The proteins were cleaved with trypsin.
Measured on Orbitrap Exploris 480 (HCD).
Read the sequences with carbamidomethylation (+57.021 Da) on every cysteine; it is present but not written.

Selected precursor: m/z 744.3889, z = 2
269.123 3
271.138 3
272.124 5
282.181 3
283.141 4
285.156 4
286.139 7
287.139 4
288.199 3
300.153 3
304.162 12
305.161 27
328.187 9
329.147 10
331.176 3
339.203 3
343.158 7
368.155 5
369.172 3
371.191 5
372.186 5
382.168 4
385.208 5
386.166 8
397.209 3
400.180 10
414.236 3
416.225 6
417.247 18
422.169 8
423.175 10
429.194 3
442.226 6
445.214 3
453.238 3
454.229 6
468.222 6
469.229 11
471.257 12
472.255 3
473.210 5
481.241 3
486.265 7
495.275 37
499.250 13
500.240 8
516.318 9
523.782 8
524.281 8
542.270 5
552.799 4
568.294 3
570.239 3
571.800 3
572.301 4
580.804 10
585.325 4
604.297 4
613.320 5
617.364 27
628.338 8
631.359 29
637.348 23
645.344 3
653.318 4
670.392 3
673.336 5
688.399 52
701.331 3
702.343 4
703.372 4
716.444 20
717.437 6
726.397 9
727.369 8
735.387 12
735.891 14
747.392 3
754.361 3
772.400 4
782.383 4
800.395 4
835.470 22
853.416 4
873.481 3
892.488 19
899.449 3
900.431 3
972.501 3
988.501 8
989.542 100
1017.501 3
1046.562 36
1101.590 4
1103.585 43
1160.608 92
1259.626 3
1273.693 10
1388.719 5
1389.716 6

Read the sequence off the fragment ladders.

Taking the precursor at m/z 744.3889 with its charge of 2+, we get a neutral mass of 1486.763 Da.

y-ion ladder, read starting at the C-terminus, from H2O plus a proton (19.018):
y2 304.162: +285.144 = a gap consistent with E + R, or V + W
y3 417.247: +113.085 = L/I
y4 516.318: +99.071 = V
y5 617.364: +101.046 = T
y6 688.399: +71.035 = A
y7 835.470: +147.071 = F
y8 892.488: +57.018 = G
y9 989.542: +97.054 = P
y10 1046.562: +57.020 = G
y11 1103.585: +57.023 = G
y12 1160.608: +57.023 = G
y13 1273.693: +113.085 = L/I
y14 1388.719: +115.026 = D
How far from the last y ion to MH+? 99.05 = V

b ions in order from the N-terminus, measured from a proton (1.007):
b? 328.187: +327.180 = a stretch of undetermined residues
b? 385.208: +57.021 = G
b? 442.226: +57.018 = G
b? 499.250: +57.024 = G
b? 653.318: +154.068 = a gap consistent with G + P
b? 800.395: +147.077 = F

Partial sequence: VDLGGGPGFATVL[285.144 Da]. L is written for L/I.

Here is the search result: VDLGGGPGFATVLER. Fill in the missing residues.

ER accounts for the 285.144 gap (calc. 285.144).
Whole peptide: calculated 1486.778 Da, measured 1486.763.

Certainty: 90%
Peak assignments: GGGP internal (269.123), LGGG internal (285.156), DLG internal (286.139), y2-NH3 (287.139), y2 (304.162), b3 (328.187), b4 (385.208), a5 (414.236), y3 (417.247), b5 (442.226), a6 (471.257), b6-H2O (481.241), y9-H2O^2 (486.265), y9^2 (495.275), b6 (499.250), y4 (516.318), y10^2 (523.782), y10^2+i (524.281), y12-H2O^2 (571.800), y12-NH3^2 (572.301), y12^2 (580.804), y5 (617.364), y13-H2O^2 (628.338), y13^2 (637.348), b8 (653.318), y6-H2O (670.392), y6 (688.399), precursor-H2O^2 (735.387), precursor-NH3^2 (735.891), a9 (772.400), b9-H2O (782.383), b9 (800.395), y7 (835.470), b10-H2O (853.416), y8 (892.488), y9 (989.542), y10 (1046.562), y11 (1103.585), y12 (1160.608), y13 (1273.693), y14 (1388.719), y14+i (1389.716)